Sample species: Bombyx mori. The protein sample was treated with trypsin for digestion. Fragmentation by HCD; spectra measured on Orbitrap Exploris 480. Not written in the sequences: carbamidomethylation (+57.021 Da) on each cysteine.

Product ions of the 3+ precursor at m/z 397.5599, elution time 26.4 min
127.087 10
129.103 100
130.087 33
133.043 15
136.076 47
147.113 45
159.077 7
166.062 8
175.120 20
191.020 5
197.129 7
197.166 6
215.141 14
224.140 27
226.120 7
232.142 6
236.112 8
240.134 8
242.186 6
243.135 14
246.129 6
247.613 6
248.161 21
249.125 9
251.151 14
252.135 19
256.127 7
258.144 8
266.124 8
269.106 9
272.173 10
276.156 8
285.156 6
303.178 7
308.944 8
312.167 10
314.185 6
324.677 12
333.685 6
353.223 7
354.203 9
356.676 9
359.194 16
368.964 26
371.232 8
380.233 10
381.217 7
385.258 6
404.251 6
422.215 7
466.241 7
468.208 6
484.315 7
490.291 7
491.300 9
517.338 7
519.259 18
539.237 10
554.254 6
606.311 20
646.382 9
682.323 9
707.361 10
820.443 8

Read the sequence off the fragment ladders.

The neutral mass is 1189.658 Da for the 3+ precursor at m/z 397.5599.

Take water plus a proton (19.018) as the start and read the y series from the C-terminus:
y1 147.113: +128.095 = K
y2 276.156: +129.043 = E
y3 404.251: +128.095 = K
y5 606.311: +202.060 = possibly A + M, or D + S
y6 707.361: +101.050 = T
y7 820.443: +113.082 = L/I
From the final y ion to the whole peptide (MH+): 370.22 = a stretch of undetermined residues

b ladder (N-terminus first), start = proton (1.007):
b2 242.186: +241.179 = possibly K + L/I
b3 371.232: +129.046 = E
b4 484.315: +113.083 = L/I

Partial sequence: [241.179]ELT[202.060]KEK. I and L are not distinguished.

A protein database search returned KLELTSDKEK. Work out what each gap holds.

KL accounts for the 241.179 gap (calc. 241.179).
SD accounts for the 202.060 gap (calc. 202.059).
The whole peptide comes to 1189.655 Da, against 1189.658 measured.

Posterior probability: 0.99
Interpreted peaks: {"y1": 147.11, "y2": 276.16, "y3": 404.25, "y5": 606.31, "y6": 707.36, "y7": 820.44, "b2": 242.19, "b3": 371.23, "b4": 484.32, "y1-H2O": 129.10, "y1-NH3": 130.09, "y2-H2O": 258.14, "y8-H2O²⁺": 466.24, "b3-H2O": 353.22, "b3-NH3": 354.20}